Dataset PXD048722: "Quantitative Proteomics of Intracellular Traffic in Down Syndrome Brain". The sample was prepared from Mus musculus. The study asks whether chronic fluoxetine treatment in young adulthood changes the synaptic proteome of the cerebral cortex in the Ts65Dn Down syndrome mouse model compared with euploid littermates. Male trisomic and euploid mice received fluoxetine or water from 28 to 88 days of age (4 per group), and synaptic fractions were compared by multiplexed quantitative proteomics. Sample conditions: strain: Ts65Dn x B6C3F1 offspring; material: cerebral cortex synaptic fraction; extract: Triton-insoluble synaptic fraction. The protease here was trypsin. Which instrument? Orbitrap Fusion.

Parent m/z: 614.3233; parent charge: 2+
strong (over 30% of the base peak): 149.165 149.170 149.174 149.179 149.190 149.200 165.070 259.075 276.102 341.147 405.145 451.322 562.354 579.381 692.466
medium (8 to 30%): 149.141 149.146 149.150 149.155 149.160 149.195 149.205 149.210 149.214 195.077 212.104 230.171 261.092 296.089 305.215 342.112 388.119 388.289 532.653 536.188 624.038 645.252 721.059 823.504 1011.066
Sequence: M[+15.9949]QEMLQK[+304.2071]
ID confidence: confident
Chemical formula: C45[13C]7H91N11[15N]2O16S2; Calculated mass: 1226.6324 Da; Cleavages seen: 5 of 6; Protein: Septin-5 (Septin5, Q9Z2Q6); Location: 355-361
Fragment ions: b3 405.145, y1 451.322, b2 276.102, y2 579.381, y3 692.466, y2-NH3 562.354, b2-NH3 259.075, b3-CH4SO 341.147, y4 823.504, b2-CH4SO 212.104, b4 536.188, tag ion 305.215, int(EM) 261.092, b3-NH3 388.119